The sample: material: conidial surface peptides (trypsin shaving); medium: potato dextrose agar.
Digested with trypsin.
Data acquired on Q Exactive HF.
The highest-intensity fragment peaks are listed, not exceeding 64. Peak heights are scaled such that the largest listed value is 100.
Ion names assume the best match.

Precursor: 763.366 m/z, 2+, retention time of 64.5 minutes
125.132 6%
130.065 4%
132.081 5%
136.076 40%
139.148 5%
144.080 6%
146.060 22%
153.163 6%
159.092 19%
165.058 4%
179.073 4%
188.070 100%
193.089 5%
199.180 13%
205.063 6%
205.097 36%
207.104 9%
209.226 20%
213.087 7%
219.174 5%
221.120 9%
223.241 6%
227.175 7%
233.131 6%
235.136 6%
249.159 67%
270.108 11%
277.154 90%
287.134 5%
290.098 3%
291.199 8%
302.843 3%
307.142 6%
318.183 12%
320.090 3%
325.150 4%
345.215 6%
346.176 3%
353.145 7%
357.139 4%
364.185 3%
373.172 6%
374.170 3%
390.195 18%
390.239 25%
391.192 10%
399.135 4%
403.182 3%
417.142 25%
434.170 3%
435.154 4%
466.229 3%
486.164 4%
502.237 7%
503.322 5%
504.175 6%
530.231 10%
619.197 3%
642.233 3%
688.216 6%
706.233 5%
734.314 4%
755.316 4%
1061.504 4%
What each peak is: imm. Y at 136.076, imm. W at 159.092, y1+ at 205.097, a2+ at 249.159, internal PDG at 270.108, b2+ at 277.154, internal SDS at 290.098, y2+ at 318.183, internal DGM(+15.99) at 320.090, internal SPDG at 357.139, b3+ at 390.239, internal ISDS at 403.182, internal PDGM(+15.99) at 417.142, b4+ at 503.322, internal PDGM(+15.99)I at 530.231, y6+ at 734.314, b10+ at 1061.504
Possible sequences:
1. YLLISDSPDGM(+15.99)IW: very high
Bonds covered: 7 of 12; Precursor neutral mass: 1524.717 Da; Termini: one end was not made by the enzyme; Residues whose order the peaks leave open: Y1-L2, S5-S7, P8-G10